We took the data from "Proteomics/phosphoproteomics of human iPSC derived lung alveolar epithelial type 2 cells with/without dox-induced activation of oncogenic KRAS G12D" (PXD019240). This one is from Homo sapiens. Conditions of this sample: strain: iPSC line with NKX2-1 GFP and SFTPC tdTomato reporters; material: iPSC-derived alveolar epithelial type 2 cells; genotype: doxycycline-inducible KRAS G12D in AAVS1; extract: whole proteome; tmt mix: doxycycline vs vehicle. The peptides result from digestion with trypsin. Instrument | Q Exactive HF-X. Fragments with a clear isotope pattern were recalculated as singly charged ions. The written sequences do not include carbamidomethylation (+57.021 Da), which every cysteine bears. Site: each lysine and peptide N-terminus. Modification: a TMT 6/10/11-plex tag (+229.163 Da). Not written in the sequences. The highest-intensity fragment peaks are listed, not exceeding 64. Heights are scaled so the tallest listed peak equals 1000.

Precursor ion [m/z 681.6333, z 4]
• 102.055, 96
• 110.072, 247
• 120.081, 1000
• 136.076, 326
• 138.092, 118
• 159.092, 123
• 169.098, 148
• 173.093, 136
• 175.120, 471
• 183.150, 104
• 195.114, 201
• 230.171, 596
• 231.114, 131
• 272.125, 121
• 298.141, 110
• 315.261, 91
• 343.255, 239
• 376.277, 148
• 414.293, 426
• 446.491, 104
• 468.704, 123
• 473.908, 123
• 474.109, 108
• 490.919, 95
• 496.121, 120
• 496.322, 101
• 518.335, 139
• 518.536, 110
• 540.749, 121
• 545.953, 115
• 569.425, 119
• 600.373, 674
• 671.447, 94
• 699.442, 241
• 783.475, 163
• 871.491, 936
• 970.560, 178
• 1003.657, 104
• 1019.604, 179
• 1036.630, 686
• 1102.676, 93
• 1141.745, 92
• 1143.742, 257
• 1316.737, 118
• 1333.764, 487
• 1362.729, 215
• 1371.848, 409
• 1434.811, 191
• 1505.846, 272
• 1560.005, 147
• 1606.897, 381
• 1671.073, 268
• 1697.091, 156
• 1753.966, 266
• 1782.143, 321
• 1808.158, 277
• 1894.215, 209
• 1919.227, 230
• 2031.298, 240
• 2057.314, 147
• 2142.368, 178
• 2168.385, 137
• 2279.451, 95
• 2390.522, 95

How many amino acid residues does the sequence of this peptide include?
Length: 23 residues.

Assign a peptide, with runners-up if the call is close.
1. LAWVGDVFTATPAEPRPLTSPLR, 99%

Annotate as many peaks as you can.
102.055  imm(E)
120.081  imm(F)
159.092  imm(W)
169.098  int(PA)
173.093  int(TA)
175.120  y_1
230.171  tag ion
272.125  int(VGD)
298.141  int(PAE)
315.261  a_1
343.255  b_1
414.293  b_2
600.373  b_3
671.447  a_4
699.442  b_4
783.475  y_7
871.491  b_6
970.560  b_7
1019.604  y_9-NH3
1036.630  y_9
1316.737  y_12-NH3
1333.764  y_12
1434.811  y_13
1505.846  y_14
1606.897  y_15
1753.966  y_16

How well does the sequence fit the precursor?
The error is +1.2 ppm, given a calculated m/z of 681.6325.

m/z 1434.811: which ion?
m/z 1434.811 represents y_13, namely the last 13 residues (TPAEPRPLTSPLR), charge 1+.